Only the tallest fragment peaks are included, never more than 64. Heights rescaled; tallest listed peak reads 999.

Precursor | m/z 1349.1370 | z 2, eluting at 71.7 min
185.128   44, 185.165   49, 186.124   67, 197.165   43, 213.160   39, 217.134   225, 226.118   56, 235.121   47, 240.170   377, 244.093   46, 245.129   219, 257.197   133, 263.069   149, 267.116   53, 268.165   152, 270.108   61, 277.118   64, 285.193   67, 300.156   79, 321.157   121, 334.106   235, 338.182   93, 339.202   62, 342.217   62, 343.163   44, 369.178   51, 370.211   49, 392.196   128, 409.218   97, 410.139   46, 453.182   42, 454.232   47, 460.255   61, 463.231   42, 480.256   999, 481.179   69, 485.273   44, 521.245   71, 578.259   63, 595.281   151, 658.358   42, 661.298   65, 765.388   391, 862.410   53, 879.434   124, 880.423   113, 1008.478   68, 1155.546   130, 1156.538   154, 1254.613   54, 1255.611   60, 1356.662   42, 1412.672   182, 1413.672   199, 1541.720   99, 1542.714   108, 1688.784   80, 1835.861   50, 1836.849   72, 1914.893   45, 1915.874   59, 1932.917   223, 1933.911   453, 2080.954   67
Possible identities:
#1 (carb)-KIADM(ox)FPFFEGTVFENGIDAAYR - 0.85
Mods: carbamylation on the N-terminus and oxidation on M5
Molecular formula: C124H177N29O37S
Calculated mass: 2696.2581 Da
Measured neutral mass: 2696.259 Da
Stretches of unproven order: K1-I2, A3-P7, G11-T12, G17-I18, Y22-R23
Explained peaks: 480.256 [y4], 765.388 [y7], 334.106 [internal-ADM(ox)], 217.134 [internal-FP-CO], 245.129 [internal-FP], 1413.672 [y13 iso1], 1412.672 [y13], 1156.538 [b9], 268.165 [b2-NH3], 595.281 [y5], 263.069 [internal-DM(ox)], 257.197 [a2], 1155.546 [y10], 392.196 [y3-NH3], 879.434 [y8], 321.157 [y2-NH3], 1542.714 [b13], 1541.720 [y14], 409.218 [y3], 338.182 [y2], 1688.784 [y15], 300.156 [internal-IAD], 1836.849 [y16 iso1], 1008.478 [y9], 285.193 [b2], 277.118 [internal-FE], 578.259 [y5-NH3], 339.202 [b3-NH3], 1255.611 [y11 iso1], 1915.874 [b16-NH3], 1254.613 [y11], 862.410 [b7], 1835.861 [y16], 454.232 [b4-NH3], 244.093 [internal-EN], 410.139 [internal-DM(ox)F], 1914.893 [b16-H2O], 185.128 [internal-IA], 463.231 [y4-NH3]

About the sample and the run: Enzyme: trypsin. Fragmentation type: HCD.